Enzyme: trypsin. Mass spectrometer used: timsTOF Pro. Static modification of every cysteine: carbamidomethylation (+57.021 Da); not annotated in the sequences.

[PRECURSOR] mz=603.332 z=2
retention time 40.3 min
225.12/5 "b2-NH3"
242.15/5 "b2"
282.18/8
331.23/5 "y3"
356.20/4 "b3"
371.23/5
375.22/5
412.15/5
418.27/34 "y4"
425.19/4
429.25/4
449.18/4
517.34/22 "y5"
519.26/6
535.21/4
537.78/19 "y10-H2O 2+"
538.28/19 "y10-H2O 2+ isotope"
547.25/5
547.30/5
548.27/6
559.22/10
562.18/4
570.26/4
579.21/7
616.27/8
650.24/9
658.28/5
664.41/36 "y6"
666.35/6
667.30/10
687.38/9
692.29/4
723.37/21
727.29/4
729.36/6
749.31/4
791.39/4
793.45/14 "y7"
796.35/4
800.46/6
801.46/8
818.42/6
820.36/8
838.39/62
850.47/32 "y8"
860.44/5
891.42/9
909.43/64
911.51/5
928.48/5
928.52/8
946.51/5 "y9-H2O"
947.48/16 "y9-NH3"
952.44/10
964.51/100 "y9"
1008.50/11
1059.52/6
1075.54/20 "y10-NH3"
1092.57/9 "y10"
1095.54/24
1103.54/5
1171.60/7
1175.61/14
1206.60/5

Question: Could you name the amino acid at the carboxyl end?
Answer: Lysine, symbol K.

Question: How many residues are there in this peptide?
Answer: 11 residues long.

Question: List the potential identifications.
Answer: LQNGEFVSLAK
Probability: 99%

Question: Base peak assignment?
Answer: The peak at m/z 964.51 is y9: the last 9 residues (NGEFVSLAK), charge 1+.